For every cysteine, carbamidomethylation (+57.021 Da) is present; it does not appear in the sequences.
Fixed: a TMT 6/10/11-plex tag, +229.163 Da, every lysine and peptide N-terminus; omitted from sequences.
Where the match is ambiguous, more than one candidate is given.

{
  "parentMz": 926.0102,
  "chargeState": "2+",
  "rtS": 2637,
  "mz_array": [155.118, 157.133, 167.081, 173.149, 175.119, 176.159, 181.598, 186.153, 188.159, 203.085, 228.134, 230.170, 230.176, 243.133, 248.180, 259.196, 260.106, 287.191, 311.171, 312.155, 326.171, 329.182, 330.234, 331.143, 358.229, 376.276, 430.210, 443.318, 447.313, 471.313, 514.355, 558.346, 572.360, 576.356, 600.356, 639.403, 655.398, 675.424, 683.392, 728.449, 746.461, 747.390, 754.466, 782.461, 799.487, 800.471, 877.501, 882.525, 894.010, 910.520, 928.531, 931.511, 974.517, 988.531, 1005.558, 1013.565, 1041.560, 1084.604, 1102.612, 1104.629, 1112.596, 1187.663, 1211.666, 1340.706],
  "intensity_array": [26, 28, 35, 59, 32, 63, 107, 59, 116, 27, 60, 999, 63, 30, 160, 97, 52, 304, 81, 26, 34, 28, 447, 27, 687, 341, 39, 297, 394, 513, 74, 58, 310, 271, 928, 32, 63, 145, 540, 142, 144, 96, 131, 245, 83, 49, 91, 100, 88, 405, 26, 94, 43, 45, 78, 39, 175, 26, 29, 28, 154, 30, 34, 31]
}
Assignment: GALEM[+15.9949]VQMAVEAK, probability 99%
Formula: C74[13C]8H141N17[15N]2O24S2
Error: +0.6 ppm
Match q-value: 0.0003
Protein: Trafficking protein particle complex subunit 3 (Trappc3, Q5U1Z2)
Residues: 137-149
Measured neutral mass: 1850.006 Da
Order taken from the database: none
Matched peaks: [(203.085, "MA internal"), (228.134, "VQ internal"), (230.170, "cleaved tag"), (243.133, "LE internal"), (259.196, "a1"), (260.106, "QM internal"), (287.191, "b1"), (330.234, "a2"), (331.143, "QMA internal"), (358.229, "b2"), (376.276, "y1"), (430.210, "VQMA internal"), (443.318, "a3"), (447.313, "y2"), (471.313, "b3"), (558.346, "y3-H2O"), (572.360, "a4"), (576.356, "y3"), (600.356, "b4"), (675.424, "y4"), (683.392, "b5-CH4SO"), (728.449, "y5-H2O"), (746.461, "y5"), (747.390, "b5"), (782.461, "b6-CH4SO"), (877.501, "y6"), (894.010, "prec-CH4SO 2+"), (910.520, "b7-CH4SO"), (974.517, "b7"), (988.531, "y7-NH3"), (1005.558, "y7"), (1041.560, "b8-CH4SO"), (1104.629, "y8"), (1112.596, "b9-CH4SO"), (1187.663, "y9-CH4SO"), (1211.666, "b10-CH4SO"), (1340.706, "b11-CH4SO")]

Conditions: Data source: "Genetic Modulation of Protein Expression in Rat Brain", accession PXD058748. Derived from Rattus norvegicus. Experimental condition: material: whole brain. Cleaved with trypsin. Precursors were fragmented using HCD; instrument: Orbitrap Fusion.